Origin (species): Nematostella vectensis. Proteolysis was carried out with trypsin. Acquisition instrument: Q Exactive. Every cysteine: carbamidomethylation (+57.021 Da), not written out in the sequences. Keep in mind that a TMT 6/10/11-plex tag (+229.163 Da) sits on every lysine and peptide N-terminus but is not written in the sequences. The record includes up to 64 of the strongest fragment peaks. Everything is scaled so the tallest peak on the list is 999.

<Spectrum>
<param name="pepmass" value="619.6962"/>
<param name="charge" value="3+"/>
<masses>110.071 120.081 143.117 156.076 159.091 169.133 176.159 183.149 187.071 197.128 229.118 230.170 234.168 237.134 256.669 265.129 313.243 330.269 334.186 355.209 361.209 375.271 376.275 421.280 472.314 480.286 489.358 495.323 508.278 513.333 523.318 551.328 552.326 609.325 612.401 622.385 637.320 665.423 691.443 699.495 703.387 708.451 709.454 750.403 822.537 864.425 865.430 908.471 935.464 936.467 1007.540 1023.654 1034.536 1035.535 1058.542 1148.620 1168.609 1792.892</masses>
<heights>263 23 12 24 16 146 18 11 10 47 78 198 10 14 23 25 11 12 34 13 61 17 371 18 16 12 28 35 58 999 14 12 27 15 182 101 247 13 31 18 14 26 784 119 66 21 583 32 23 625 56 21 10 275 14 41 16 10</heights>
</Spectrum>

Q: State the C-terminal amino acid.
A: Lysine, written K.

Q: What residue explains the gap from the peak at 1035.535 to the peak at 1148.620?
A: A difference of 113.085 is observed; it matches leucine or isoleucine (L/I), residue mass 113.084.

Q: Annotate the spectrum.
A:
| m/z | ion |
|---|---|
| 376.275 | y1 +K |
| 513.333 | y2 +H |
| 612.401 | y3 +V |
| 709.454 | y4 +P |
| 822.537 | y5 +I |
| 361.209 | b1 +M |
| 508.278 | b2 +F |
| 637.320 | b3 +E |
| 750.403 | b4 +L |
| 865.430 | b5 +D |
| 936.467 | b6 +A |
| 1035.535 | b7 +V |
| 1148.620 | b8 +I |
| 495.323 | y2-H2O |
| 691.443 | y4-H2O |
| 480.286 | a2 |
| 609.325 | a3 |
| 908.471 | a6 |
| 1007.540 | a7 |
| 169.133 | internal PV-CO |
| 187.071 | internal DA |
| 197.128 | internal PV |
| 229.118 | internal LD |
| 237.134 | internal VH |
| 334.186 | internal PVH |
| 110.071 | imm H |
| 120.081 | imm F |
| 230.170 | cleaved tag |

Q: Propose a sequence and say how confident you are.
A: MFELDAVIPVHK, probability 0.99